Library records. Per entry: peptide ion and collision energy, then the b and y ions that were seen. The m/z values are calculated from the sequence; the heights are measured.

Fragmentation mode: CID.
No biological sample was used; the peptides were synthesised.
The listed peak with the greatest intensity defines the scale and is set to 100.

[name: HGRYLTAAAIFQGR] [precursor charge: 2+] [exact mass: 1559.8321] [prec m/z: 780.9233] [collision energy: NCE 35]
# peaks
m/z = 351.189 relInt = 15.0 ion = b3+
m/z = 360.199 relInt = 7.5 ion = y3+
m/z = 400.214 relInt = 7.5 ion = b7++
m/z = 435.733 relInt = 10.0 ion = b8++
m/z = 471.251 relInt = 40.0 ion = b9++
m/z = 507.267 relInt = 25.0 ion = y4+
m/z = 514.252 relInt = 10.0 ion = b4+
m/z = 527.793 relInt = 12.5 ion = b10++
m/z = 601.327 relInt = 7.5 ion = b11++
m/z = 605.833 relInt = 5.0 ion = y11++
m/z = 620.352 relInt = 15.0 ion = y5+
m/z = 627.336 relInt = 12.5 ion = b5+
m/z = 665.357 relInt = 17.5 ion = b12++
m/z = 683.883 relInt = 40.0 ion = y12++
m/z = 691.389 relInt = 30.0 ion = y6+
m/z = 693.867 relInt = 12.5 ion = b13++
m/z = 712.394 relInt = 35.0 ion = y13++
m/z = 728.384 relInt = 7.5 ion = b6+
m/z = 762.426 relInt = 100.0 ion = y7+
m/z = 799.421 relInt = 12.5 ion = b7+
m/z = 833.463 relInt = 30.0 ion = y8+
m/z = 870.458 relInt = 22.5 ion = b8+
m/z = 934.510 relInt = 65.0 ion = y9+
m/z = 941.495 relInt = 45.0 ion = b9+
m/z = 1047.595 relInt = 55.0 ion = y10+
m/z = 1054.579 relInt = 52.5 ion = b10+
m/z = 1201.648 relInt = 30.0 ion = b11+
m/z = 1210.658 relInt = 85.0 ion = y11+
m/z = 1329.706 relInt = 5.0 ion = b12+
m/z = 1386.728 relInt = 25.0 ion = b13+
END

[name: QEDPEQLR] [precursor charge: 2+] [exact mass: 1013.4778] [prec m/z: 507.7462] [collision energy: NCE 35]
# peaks
m/z = 175.119 relInt = 12.5 ion = y1+
m/z = 258.108 relInt = 6.2 ion = b2+
m/z = 288.203 relInt = 56.2 ion = y2+
m/z = 321.682 relInt = 100.0 ion = y5++
m/z = 379.196 relInt = 31.2 ion = y6++
m/z = 416.262 relInt = 25.0 ion = y3+
m/z = 545.304 relInt = 6.2 ion = y4+
m/z = 642.357 relInt = 43.8 ion = y5+
m/z = 757.384 relInt = 25.0 ion = y6+
END

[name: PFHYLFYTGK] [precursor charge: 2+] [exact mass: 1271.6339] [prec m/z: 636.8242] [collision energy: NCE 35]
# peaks
m/z = 204.134 relInt = 1.0 ion = y2+
m/z = 245.128 relInt = 4.0 ion = b2+
m/z = 305.182 relInt = 4.0 ion = y3+
m/z = 382.187 relInt = 14.0 ion = b3+
m/z = 468.245 relInt = 9.0 ion = y4+
m/z = 514.764 relInt = 100.0 ion = y8++
m/z = 545.251 relInt = 8.0 ion = b4+
m/z = 563.771 relInt = 1.0 ion = b9++
m/z = 588.298 relInt = 13.0 ion = y9++
m/z = 615.314 relInt = 16.0 ion = y5+
m/z = 658.335 relInt = 7.0 ion = b5+
m/z = 728.398 relInt = 22.0 ion = y6+
m/z = 805.403 relInt = 10.0 ion = b6+
m/z = 891.461 relInt = 49.0 ion = y7+
m/z = 968.466 relInt = 6.0 ion = b7+
m/z = 1028.520 relInt = 32.0 ion = y8+
m/z = 1069.514 relInt = 4.0 ion = b8+
m/z = 1126.536 relInt = 3.0 ion = b9+
m/z = 1175.588 relInt = 2.0 ion = y9+
END

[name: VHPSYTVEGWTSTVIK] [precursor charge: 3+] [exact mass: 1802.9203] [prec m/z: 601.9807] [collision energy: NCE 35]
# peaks
m/z = 237.135 relInt = 5.0 ion = b2+
m/z = 260.197 relInt = 7.0 ion = y2+
m/z = 324.700 relInt = 2.0 ion = y6++
m/z = 343.169 relInt = 2.0 ion = b6++
m/z = 359.265 relInt = 5.0 ion = y3+
m/z = 392.703 relInt = 12.0 ion = b7++
m/z = 417.740 relInt = 9.0 ion = y7++
m/z = 446.250 relInt = 9.0 ion = y8++
m/z = 457.224 relInt = 43.0 ion = b8++
m/z = 460.313 relInt = 38.0 ion = y4+
m/z = 485.735 relInt = 18.0 ion = b9++
m/z = 510.772 relInt = 17.0 ion = y9++
m/z = 547.345 relInt = 60.0 ion = y5+
m/z = 560.306 relInt = 6.0 ion = y10++
m/z = 578.775 relInt = 54.0 ion = b10++
m/z = 584.283 relInt = 18.0 ion = b5+
m/z = 629.299 relInt = 66.0 ion = b11++
m/z = 648.393 relInt = 35.0 ion = y6+
m/z = 672.815 relInt = 49.0 ion = b12++
m/z = 685.330 relInt = 14.0 ion = b6+
m/z = 723.338 relInt = 11.0 ion = b13++
m/z = 735.877 relInt = 2.0 ion = y13++
m/z = 772.873 relInt = 28.0 ion = b14++
m/z = 784.399 relInt = 34.0 ion = b7+
m/z = 829.415 relInt = 100.0 ion = b15++
m/z = 834.472 relInt = 18.0 ion = y7+
m/z = 891.493 relInt = 31.0 ion = y8+
m/z = 913.441 relInt = 11.0 ion = b8+
m/z = 970.463 relInt = 8.0 ion = b9+
m/z = 1020.536 relInt = 14.0 ion = y9+
END

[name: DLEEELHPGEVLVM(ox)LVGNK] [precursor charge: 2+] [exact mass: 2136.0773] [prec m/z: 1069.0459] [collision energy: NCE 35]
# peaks
m/z = 318.177 relInt = 3.5 ion = y3+
m/z = 417.246 relInt = 3.5 ion = y4+
m/z = 487.203 relInt = 3.5 ion = b4+
m/z = 530.330 relInt = 3.5 ion = y5+
m/z = 616.246 relInt = 8.8 ion = b5+
m/z = 677.365 relInt = 7.0 ion = y6+
m/z = 704.884 relInt = 5.3 ion = y13++
m/z = 729.330 relInt = 17.5 ion = b6+
m/z = 730.867 relInt = 7.0 ion = b13++
m/z = 776.433 relInt = 5.3 ion = y7+
m/z = 804.385 relInt = 5.3 ion = b14++
m/z = 825.948 relInt = 5.3 ion = y15++
m/z = 860.927 relInt = 3.5 ion = b15++
m/z = 866.389 relInt = 70.2 ion = b7+
m/z = 889.518 relInt = 7.0 ion = y8+
m/z = 890.469 relInt = 15.8 ion = y16++
m/z = 910.461 relInt = 3.5 ion = b16++
m/z = 938.972 relInt = 3.5 ion = b17++
m/z = 954.990 relInt = 3.5 ion = y17++
m/z = 963.442 relInt = 5.3 ion = b8+
m/z = 988.586 relInt = 7.0 ion = y9+
m/z = 995.993 relInt = 3.5 ion = b18++
m/z = 1011.532 relInt = 19.3 ion = y18++
m/z = 1020.463 relInt = 3.5 ion = b9+
m/z = 1117.629 relInt = 1.8 ion = y10+
m/z = 1149.506 relInt = 5.3 ion = b10+
m/z = 1174.650 relInt = 7.0 ion = y11+
m/z = 1248.574 relInt = 8.8 ion = b11+
m/z = 1271.703 relInt = 100.0 ion = y12+
m/z = 1361.658 relInt = 8.8 ion = b12+
m/z = 1408.762 relInt = 19.3 ion = y13+
m/z = 1460.727 relInt = 14.0 ion = b13+
m/z = 1521.846 relInt = 3.5 ion = y14+
m/z = 1607.762 relInt = 3.5 ion = b14+
m/z = 1720.846 relInt = 3.5 ion = b15+
m/z = 1819.915 relInt = 8.8 ion = b16+
m/z = 1876.936 relInt = 1.8 ion = b17+
END

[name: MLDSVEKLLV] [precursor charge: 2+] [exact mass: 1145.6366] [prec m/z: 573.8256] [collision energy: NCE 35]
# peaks
m/z = 231.170 relInt = 15.1 ion = y2+
m/z = 245.132 relInt = 39.4 ion = b2+
m/z = 344.254 relInt = 12.1 ion = y3+
m/z = 360.159 relInt = 28.8 ion = b3+
m/z = 402.202 relInt = 3.0 ion = b7++
m/z = 447.191 relInt = 7.6 ion = b4+
m/z = 451.763 relInt = 4.5 ion = y8++
m/z = 458.744 relInt = 45.5 ion = b8++
m/z = 472.349 relInt = 9.1 ion = y4+
m/z = 508.305 relInt = 4.5 ion = y9++
m/z = 515.286 relInt = 100.0 ion = b9++
m/z = 546.259 relInt = 27.3 ion = b5+
m/z = 601.392 relInt = 36.4 ion = y5+
m/z = 675.302 relInt = 10.6 ion = b6+
m/z = 700.460 relInt = 6.1 ion = y6+
m/z = 787.492 relInt = 9.1 ion = y7+
m/z = 803.397 relInt = 12.1 ion = b7+
m/z = 902.519 relInt = 40.9 ion = y8+
m/z = 916.481 relInt = 83.3 ion = b8+
m/z = 1015.603 relInt = 3.0 ion = y9+
m/z = 1029.565 relInt = 48.5 ion = b9+
END

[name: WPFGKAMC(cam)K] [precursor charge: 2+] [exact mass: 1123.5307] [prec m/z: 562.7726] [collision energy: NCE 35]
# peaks
m/z = 255.114 relInt = 5.0 ion = y4++
m/z = 284.139 relInt = 9.0 ion = b2+
m/z = 307.143 relInt = 9.0 ion = y2+
m/z = 319.162 relInt = 2.0 ion = y5++
m/z = 409.705 relInt = 2.0 ion = b7++
m/z = 421.207 relInt = 46.0 ion = y7++
m/z = 431.208 relInt = 18.0 ion = b3+
m/z = 438.184 relInt = 8.0 ion = y3+
m/z = 469.733 relInt = 100.0 ion = y8++
m/z = 488.229 relInt = 2.0 ion = b4+
m/z = 489.720 relInt = 6.0 ion = b8++
m/z = 509.221 relInt = 33.0 ion = y4+
m/z = 616.324 relInt = 8.0 ion = b5+
m/z = 637.316 relInt = 4.0 ion = y5+
m/z = 687.361 relInt = 3.0 ion = b6+
m/z = 694.337 relInt = 27.0 ion = y6+
m/z = 818.402 relInt = 7.0 ion = b7+
m/z = 841.406 relInt = 51.0 ion = y7+
m/z = 938.459 relInt = 28.0 ion = y8+
m/z = 978.432 relInt = 11.0 ion = b8+
END

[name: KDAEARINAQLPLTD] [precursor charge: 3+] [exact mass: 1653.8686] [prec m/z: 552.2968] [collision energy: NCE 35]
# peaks
m/z = 235.092 relInt = 21.7 ion = y2+
m/z = 444.209 relInt = 2.4 ion = b4+
m/z = 445.229 relInt = 32.5 ion = y4+
m/z = 485.259 relInt = 3.6 ion = b9++
m/z = 558.313 relInt = 2.4 ion = y5+
m/z = 605.831 relInt = 79.5 ion = b11++
m/z = 606.341 relInt = 93.9 ion = y11++
m/z = 654.357 relInt = 8.4 ion = b12++
m/z = 670.862 relInt = 1.2 ion = y12++
m/z = 706.381 relInt = 1.2 ion = y13++
m/z = 710.899 relInt = 98.8 ion = b13++
m/z = 761.423 relInt = 100.0 ion = b14++
m/z = 763.894 relInt = 3.6 ion = y14++
END

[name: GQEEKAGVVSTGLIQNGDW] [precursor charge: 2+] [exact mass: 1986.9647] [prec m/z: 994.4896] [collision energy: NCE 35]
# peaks
m/z = 320.124 relInt = 1.0 ion = y2+
m/z = 444.173 relInt = 5.0 ion = b4+
m/z = 491.188 relInt = 8.0 ion = y4+
m/z = 572.267 relInt = 6.0 ion = b5+
m/z = 619.247 relInt = 29.0 ion = y5+
m/z = 643.305 relInt = 14.0 ion = b6+
m/z = 700.326 relInt = 6.0 ion = b7+
m/z = 732.331 relInt = 18.0 ion = y6+
m/z = 749.399 relInt = 2.0 ion = b15++
m/z = 772.907 relInt = 2.0 ion = y15++
m/z = 799.394 relInt = 53.0 ion = b8+
m/z = 806.420 relInt = 7.0 ion = b16++
m/z = 834.931 relInt = 3.0 ion = b17++
m/z = 837.428 relInt = 6.0 ion = y16++
m/z = 845.415 relInt = 4.0 ion = y7+
m/z = 892.445 relInt = 25.0 ion = b18++
m/z = 898.463 relInt = 100.0 ion = b9+
m/z = 901.950 relInt = 6.0 ion = y17++
m/z = 902.437 relInt = 22.0 ion = y8+
m/z = 985.495 relInt = 7.0 ion = b10+
m/z = 1003.484 relInt = 7.0 ion = y9+
m/z = 1086.543 relInt = 22.0 ion = b11+
m/z = 1090.516 relInt = 76.0 ion = y10+
m/z = 1143.564 relInt = 7.0 ion = b12+
m/z = 1189.585 relInt = 45.0 ion = y11+
m/z = 1256.648 relInt = 31.0 ion = b13+
m/z = 1288.653 relInt = 4.0 ion = y12+
m/z = 1345.675 relInt = 12.0 ion = y13+
m/z = 1369.732 relInt = 66.0 ion = b14+
m/z = 1416.712 relInt = 12.0 ion = y14+
m/z = 1497.791 relInt = 21.0 ion = b15+
m/z = 1544.807 relInt = 5.0 ion = y15+
m/z = 1611.834 relInt = 2.0 ion = b16+
m/z = 1673.849 relInt = 2.0 ion = y16+
m/z = 1802.892 relInt = 1.0 ion = y17+
END

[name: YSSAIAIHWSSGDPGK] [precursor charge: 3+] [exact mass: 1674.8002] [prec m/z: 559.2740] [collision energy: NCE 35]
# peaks
m/z = 251.103 relInt = 11.0 ion = b2+
m/z = 301.187 relInt = 28.0 ion = y3+
m/z = 409.172 relInt = 2.0 ion = b4+
m/z = 417.193 relInt = 1.0 ion = y8++
m/z = 422.222 relInt = 1.0 ion = b8++
m/z = 473.235 relInt = 1.0 ion = y5+
m/z = 485.723 relInt = 7.0 ion = y9++
m/z = 522.256 relInt = 6.0 ion = b5+
m/z = 542.265 relInt = 13.0 ion = y10++
m/z = 577.783 relInt = 25.0 ion = y11++
m/z = 593.293 relInt = 3.0 ion = b6+
m/z = 634.325 relInt = 21.0 ion = y12++
m/z = 647.299 relInt = 1.0 ion = y7+
m/z = 669.844 relInt = 16.0 ion = y13++
m/z = 688.318 relInt = 27.0 ion = b13++
m/z = 706.377 relInt = 2.0 ion = b7+
m/z = 713.360 relInt = 100.0 ion = y14++
m/z = 756.876 relInt = 21.0 ion = y15++
m/z = 833.379 relInt = 2.0 ion = y8+
END